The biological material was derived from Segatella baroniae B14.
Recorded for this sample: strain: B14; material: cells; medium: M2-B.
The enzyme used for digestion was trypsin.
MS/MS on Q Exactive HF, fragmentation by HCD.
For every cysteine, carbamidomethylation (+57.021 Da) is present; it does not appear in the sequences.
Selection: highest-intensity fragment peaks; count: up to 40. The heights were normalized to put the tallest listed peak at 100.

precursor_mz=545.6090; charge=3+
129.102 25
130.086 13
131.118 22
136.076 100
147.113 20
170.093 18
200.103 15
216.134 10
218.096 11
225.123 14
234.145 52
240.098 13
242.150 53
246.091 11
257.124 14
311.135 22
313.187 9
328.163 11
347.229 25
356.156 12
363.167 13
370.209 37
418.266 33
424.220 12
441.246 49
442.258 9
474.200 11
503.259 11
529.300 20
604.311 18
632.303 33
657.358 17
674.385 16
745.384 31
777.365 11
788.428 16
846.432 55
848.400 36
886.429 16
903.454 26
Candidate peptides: {"IQQAYQDNQQALSK": "confident"}
Elemental formula: C69H111N21O25
Error: -0.5 ppm
Explained intensity: 67%
Protein match: Cationic outer membrane protein OmpH (ompH_1, D8DT44)
Protein's organism: Segatella baroniae
Precursor neutral mass: 1633.805 Da
Residues whose order the peaks leave open: I1-Q2
Interpreted peaks: 136.076 = Imm-Y, 242.150 = b2, 234.145 = y2, 441.246 = b4, 370.209 = b3, 418.266 = y4, 903.454 = y8, 129.102 = y1-H2O, 347.229 = y3, 529.300 = y5-NH3, 147.113 = y1, 604.311 = b5, 657.358 = y6-NH3, 674.385 = y6, 886.429 = y8-NH3, 788.428 = y7, 200.103 = internal QA, 225.123 = b2-NH3, 257.124 = internal QQ, 130.086 = y1-NH3, 363.167 = internal QAY, 424.220 = b4-NH3, 328.163 = internal QQA, 216.134 = y2-H2O, 313.187 = internal QAL
Likely also present: NMTIEEQAR [z=2] - 246.091 = b2, 503.259 = y4, 632.303 = y5, 745.384 = y6, 846.432 = y7